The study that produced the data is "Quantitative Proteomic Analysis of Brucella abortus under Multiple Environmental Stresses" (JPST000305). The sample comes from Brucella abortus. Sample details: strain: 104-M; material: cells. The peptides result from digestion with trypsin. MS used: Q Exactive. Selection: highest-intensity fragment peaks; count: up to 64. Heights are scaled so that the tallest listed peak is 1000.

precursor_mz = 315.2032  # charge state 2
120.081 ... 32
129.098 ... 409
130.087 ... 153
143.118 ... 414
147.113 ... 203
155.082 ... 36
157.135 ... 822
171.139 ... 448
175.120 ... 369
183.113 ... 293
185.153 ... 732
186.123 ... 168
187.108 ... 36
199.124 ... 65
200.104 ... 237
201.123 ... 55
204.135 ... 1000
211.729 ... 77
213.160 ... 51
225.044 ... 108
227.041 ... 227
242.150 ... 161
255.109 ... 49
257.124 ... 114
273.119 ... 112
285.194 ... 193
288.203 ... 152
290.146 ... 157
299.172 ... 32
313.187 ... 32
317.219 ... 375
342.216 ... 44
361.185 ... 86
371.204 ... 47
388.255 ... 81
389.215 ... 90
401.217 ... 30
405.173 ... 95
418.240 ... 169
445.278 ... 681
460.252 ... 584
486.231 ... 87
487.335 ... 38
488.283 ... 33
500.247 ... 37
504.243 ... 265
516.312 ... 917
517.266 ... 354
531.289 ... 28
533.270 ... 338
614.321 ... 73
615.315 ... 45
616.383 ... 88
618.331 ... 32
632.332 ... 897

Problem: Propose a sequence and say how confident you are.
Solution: LAGAIGK
Assignment confidence: 0.99

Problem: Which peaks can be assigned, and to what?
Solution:
130.087: y1-NH3
147.113: y1
157.135: a2
186.123: y2-H2O
187.108: y2-NH3
200.104: AGA internal
204.135: y2
242.150: b3
285.194: a4
299.172: GAIG internal
313.187: b4
317.219: y3
388.255: y4
445.278: y5
516.312: y6

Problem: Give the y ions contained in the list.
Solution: y1, y2, y3, y4, y5 and y6.

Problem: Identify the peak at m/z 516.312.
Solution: m/z 516.312 is due to y6, that is, the last 6 residues (AGAIGK), charge 1+.